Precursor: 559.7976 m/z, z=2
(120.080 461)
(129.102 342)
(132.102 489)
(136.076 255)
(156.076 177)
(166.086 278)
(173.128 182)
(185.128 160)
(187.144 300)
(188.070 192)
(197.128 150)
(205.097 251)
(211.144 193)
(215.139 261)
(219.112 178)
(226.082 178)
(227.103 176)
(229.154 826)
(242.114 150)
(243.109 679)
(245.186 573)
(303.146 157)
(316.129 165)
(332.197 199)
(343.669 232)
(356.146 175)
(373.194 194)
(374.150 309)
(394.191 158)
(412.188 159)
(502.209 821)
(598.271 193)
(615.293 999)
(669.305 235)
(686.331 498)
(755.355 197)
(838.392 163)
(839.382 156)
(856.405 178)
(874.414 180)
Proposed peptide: NQMQIASTLL, 99%
Mods: none
Chemical formula: C47H83N13O16S
Monoisotopic mass: 1117.5801 Da
Precursor mass error: +0.4 ppm
Share of listed intensity explained: 56%
Cleavages seen: 7 of 9
Protein match: Ankyrin-2 (ANK2, Q01484)
Residues: 640-649
Protein's organism: Homo sapiens
Observed mass: 1117.581 Da
Peptide ends: one end was not made by the enzyme
Residues whose order the peaks leave open: N1-Q2, S7-T8
Assigned peaks: 132.102 (y1+ +L), 245.186 (y2+ +L), 243.109 (b2+ +NQ), 374.150 (b3+ +M), 502.209 (b4+ +Q), 615.293 (b5+ +I), 686.331 (b6+ +A), 874.414 (b8+ +ST), 226.082 (b2-NH3+), 598.271 (b5-NH3+), 669.305 (b6-NH3+), 755.355 (b7-H2O+), 856.405 (b8-H2O+), 185.128 (IA internal), 187.144 (TL-CO internal), 197.128 (TL-H2O internal), 215.139 (TL internal), 373.194 (MQI internal)

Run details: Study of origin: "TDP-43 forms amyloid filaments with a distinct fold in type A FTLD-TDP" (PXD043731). Organism(s): Homo sapiens. Digestion of the proteins employed chymotrypsin. Spectra were acquired by HCD fragmentation; the instrument was Orbitrap Eclipse.